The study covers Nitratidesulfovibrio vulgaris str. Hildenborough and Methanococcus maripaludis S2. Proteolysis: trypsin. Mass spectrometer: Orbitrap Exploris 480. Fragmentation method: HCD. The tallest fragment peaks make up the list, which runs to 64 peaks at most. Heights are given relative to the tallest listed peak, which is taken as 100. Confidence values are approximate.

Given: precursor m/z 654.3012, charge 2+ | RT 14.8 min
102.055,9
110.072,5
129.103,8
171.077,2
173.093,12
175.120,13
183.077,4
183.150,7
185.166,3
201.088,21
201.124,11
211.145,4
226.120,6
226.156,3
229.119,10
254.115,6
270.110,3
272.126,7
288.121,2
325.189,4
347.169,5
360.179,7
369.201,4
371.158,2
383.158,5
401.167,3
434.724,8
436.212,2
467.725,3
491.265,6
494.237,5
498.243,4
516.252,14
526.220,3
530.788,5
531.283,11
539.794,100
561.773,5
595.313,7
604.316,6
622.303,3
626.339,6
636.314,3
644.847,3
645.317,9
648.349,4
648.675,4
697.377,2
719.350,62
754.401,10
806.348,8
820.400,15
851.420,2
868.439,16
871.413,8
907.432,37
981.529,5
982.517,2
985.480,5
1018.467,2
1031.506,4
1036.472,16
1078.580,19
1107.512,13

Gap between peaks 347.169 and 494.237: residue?
The residue matching the gap of 147.068 is phenylalanine (F), residue mass 147.068.

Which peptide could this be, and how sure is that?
{"EAAESTPQFGDR": 0.99}

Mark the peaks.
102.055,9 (a1)
110.072,5 (none)
129.103,8 (none)
171.077,2 (none)
173.093,12 (a2)
175.120,13 (y1)
183.077,4 (b2-H2O)
183.150,7 (none)
185.166,3 (none)
201.088,21 (b2)
201.124,11 (none)
211.145,4 (none)
226.120,6 (internal PQ)
226.156,3 (none)
229.119,10 (none)
254.115,6 (b3-H2O)
270.110,3 (internal AES-H2O)
272.126,7 (b3)
288.121,2 (internal AES)
325.189,4 (none)
347.169,5 (y3)
360.179,7 (y6(2+))
369.201,4 (none)
371.158,2 (none)
383.158,5 (b4-H2O)
401.167,3 (b4)
434.724,8 (none)
436.212,2 (none)
467.725,3 (none)
491.265,6 (none)
494.237,5 (y4)
498.243,4 (none)
516.252,14 (none)
526.220,3 (none)
530.788,5 (none)
531.283,11 (none)
539.794,100 (none)
561.773,5 (none)
595.313,7 (none)
604.316,6 (none)
622.303,3 (y5)
626.339,6 (none)
636.314,3 (none)
644.847,3 (none)
645.317,9 (none)
648.349,4 (none)
648.675,4 (none)
697.377,2 (none)
719.350,62 (y6)
754.401,10 (none)
806.348,8 (none)
820.400,15 (y7)
851.420,2 (none)
868.439,16 (none)
871.413,8 (none)
907.432,37 (y8)
981.529,5 (none)
982.517,2 (none)
985.480,5 (none)
1018.467,2 (none)
1031.506,4 (none)
1036.472,16 (y9)
1078.580,19 (none)
1107.512,13 (y10)

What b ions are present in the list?
b2, b3 and b4.

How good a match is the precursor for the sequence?
Since the calculated m/z is 654.2968, the error works out to +6.8 ppm.

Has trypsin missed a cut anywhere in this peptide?
Missed cleavages: none.

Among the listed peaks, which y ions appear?
y1, y3, y4, y5, y6, y7, y8, y9 and y10.